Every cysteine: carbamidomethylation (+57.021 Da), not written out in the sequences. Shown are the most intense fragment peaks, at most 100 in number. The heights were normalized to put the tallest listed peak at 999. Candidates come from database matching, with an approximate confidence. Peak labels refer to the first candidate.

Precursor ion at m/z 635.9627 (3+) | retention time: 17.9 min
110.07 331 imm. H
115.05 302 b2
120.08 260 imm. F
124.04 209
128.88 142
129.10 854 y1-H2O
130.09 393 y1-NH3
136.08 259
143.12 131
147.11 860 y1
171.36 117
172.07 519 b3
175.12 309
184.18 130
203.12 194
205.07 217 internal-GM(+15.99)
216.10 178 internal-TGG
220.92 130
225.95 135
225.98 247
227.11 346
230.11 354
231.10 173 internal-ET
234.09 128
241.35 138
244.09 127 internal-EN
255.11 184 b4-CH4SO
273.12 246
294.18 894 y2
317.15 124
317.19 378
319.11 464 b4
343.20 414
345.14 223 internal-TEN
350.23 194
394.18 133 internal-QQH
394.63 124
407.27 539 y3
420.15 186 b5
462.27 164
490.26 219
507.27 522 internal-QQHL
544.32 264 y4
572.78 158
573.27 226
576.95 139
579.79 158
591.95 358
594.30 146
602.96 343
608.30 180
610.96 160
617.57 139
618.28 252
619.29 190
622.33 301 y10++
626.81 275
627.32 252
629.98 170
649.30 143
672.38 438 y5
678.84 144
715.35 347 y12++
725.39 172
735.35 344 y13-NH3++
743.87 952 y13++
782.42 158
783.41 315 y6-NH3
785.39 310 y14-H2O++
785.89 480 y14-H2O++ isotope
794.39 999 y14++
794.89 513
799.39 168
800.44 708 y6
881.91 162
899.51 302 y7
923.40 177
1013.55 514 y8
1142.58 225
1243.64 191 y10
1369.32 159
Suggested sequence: GGGM(+15.99)TGGETENVQQHLFK
Estimated confidence: 99%
Alternatives: nothing close
Molecular formula: C79H124N24O29S
Precursor mass error: -1.3 ppm
Bonds covered: 14 of 17
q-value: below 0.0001
Stretches of unproven order: G7-E8, T9-E10

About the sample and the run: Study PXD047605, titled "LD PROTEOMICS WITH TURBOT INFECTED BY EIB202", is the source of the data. This one is from Scophthalmus maximus. Sample conditions: material: liver lipid droplets; time: 48 hours post-injection; treatment: PBS injection (control). Proteins were subjected to digestion with trypsin. Acquisition details: instrument Q Exactive HF, fragmentation HCD.